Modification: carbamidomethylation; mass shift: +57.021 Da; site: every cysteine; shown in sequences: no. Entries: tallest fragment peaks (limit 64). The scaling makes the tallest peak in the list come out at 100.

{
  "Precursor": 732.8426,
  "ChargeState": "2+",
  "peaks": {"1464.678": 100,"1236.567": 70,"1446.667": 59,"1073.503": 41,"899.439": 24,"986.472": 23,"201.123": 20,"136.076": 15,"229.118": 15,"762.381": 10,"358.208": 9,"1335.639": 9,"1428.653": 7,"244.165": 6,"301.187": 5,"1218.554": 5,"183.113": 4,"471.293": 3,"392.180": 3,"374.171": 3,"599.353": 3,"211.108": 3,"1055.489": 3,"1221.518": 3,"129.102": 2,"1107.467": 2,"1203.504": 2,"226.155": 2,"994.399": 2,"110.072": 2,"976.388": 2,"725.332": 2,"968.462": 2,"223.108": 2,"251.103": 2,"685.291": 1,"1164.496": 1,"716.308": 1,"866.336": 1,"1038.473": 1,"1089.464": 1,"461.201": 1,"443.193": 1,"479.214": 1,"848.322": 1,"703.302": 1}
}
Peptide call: EVYSSHM[+31.9898]QLGGPK (prob. 90%)
Molecular formula: C62H97N17O22S
Theoretical neutral mass: 1463.6715 Da
Matched intensity: 84%
Cleavages seen: 11 of 12
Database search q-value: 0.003
Observed mass: 1463.671 Da
Labelled peaks: imm(H) = 110.072, y1-H2O+ = 129.102, imm(Y) = 136.076, a2+ = 201.123, b2-H2O+ = 211.108, internal YS-CO = 223.108, y2-H2O+ = 226.155, b2+ = 229.118, y2+ = 244.165, internal YS = 251.103, y3+ = 301.187, y4+ = 358.208, b3-H2O+ = 374.171, b3+ = 392.180, b4-H2O+ = 461.201, y5+ = 471.293, b4+ = 479.214, y6+ = 599.353, b6-H2O+ = 685.291, b6+ = 703.302, y7+ = 762.381, b7-H2O+ = 848.322, b7+ = 866.336, y8+ = 899.439, y9-H2O+ = 968.462, b8-H2O+ = 976.388, y9+ = 986.472, b8+ = 994.399, y10-H2O+ = 1055.489, y10+ = 1073.503, b9-H2O+ = 1089.464, b9+ = 1107.467, b10+ = 1164.496, b11-H2O+ = 1203.504, y11-H2O+ = 1218.554, b11+ = 1221.518, y11+ = 1236.567, y12+ = 1335.639, p+ = 1464.678

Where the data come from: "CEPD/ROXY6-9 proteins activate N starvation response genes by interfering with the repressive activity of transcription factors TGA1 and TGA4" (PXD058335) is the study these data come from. The sample was sourced from Arabidopsis thaliana. Sample conditions: strain: Col-0; material: root; treatment: biotin 150 µM, 1 h; extract: streptavidin pull-down of biotinylated proteins. Digested with trypsin. Instrument used: Q Exactive HF. Fragment peaks have been charge-reduced to 1+ wherever their charge could be determined.